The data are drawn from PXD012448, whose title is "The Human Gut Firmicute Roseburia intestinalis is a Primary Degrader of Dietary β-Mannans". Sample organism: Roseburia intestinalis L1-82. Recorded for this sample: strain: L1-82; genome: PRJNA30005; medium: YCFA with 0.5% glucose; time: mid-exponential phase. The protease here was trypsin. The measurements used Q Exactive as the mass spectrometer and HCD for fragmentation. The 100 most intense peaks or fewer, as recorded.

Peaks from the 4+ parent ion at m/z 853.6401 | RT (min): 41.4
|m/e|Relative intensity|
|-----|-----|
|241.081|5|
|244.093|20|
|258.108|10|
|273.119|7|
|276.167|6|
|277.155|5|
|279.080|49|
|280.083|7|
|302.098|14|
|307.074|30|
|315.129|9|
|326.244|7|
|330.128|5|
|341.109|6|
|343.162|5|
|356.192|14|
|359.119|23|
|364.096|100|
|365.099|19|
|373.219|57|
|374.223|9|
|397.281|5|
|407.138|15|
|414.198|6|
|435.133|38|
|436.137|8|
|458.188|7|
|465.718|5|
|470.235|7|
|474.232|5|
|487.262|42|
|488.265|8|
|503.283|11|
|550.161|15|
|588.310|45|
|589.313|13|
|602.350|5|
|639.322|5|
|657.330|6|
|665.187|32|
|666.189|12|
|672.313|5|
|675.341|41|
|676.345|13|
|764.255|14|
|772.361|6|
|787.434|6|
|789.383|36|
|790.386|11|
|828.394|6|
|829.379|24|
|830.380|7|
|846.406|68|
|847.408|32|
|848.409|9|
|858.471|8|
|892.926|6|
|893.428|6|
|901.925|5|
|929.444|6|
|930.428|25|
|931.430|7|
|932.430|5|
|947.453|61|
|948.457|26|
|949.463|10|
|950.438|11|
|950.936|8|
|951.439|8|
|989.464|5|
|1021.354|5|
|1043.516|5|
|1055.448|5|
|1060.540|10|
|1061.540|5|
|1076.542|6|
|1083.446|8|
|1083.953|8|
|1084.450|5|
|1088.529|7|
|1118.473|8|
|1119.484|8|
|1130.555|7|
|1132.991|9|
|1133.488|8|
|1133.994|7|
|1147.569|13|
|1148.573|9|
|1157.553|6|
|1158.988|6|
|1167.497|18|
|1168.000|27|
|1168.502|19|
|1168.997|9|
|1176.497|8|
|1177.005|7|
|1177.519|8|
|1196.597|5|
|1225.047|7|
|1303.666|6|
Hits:
#1 C[Pyro-carbamidomethyl]YGADDVQEGVAIMHHENVGVSITGNSTNPTR: 75%
#2 other: 25%
Observed mass: 3410.531 Da
Ions assigned: 244.093 int. EN, 258.108 int. QE, 273.119 int. TGN, 276.167 y2, 279.080 a2, 280.083 a2 isotope, 302.098 int. ADD, 307.074 b2, 315.129 int. QEG, 330.128 int. DDV, 343.162 int. DVQ, 356.192 y3-17, 359.119 int. GADD, 364.096 b3, 365.099 b3 isotope, 373.219 y3, 374.223 y3 isotope, 407.138 a4, 414.198 int. VQEG, 435.133 b4, 436.137 b4 isotope, 458.188 int. DDVQ, 465.718 y9-17^2, 470.235 y4-17, 474.232 y9^2, 487.262 y4, 488.265 y4 isotope, 550.161 b5, 588.310 y5, 589.313 y5 isotope, 657.330 y6-18, 665.187 b6, 666.189 b6 isotope, 675.341 y6, 676.345 y6 isotope, 764.255 b7, 772.361 y7-17, 789.383 y7, 790.386 y7 isotope, 828.394 y8-18, 829.379 y8-17, 830.380 y8-17 isotope, 846.406 y8, 847.408 y8 isotope, 848.409 y8 2nd isotope, 929.444 y9-18, 930.428 y9-17, 931.430 y9-17 isotope, 932.430 y9-17 2nd isotope, 947.453 y9, 948.457 y9 isotope, 949.463 y9 2nd isotope, 1021.354 b9, 1043.516 y10-17, 1060.540 y10, 1061.540 y10 isotope, 1083.446 b20^2, 1083.953 b20^2 isotope, 1084.450 b20^2 2nd isotope, 1132.991 b21^2, 1133.488 b21^2 isotope, 1133.994 b21^2 2nd isotope, 1147.569 y11, 1148.573 y11 isotope, 1167.497 b22-18^2, 1168.000 b22-18^2 isotope, 1168.502 b22-18^2 2nd isotope, 1168.997 b22-18^2 3rd isotope, 1176.497 b22^2, 1177.005 b22^2 isotope, 1303.666 y13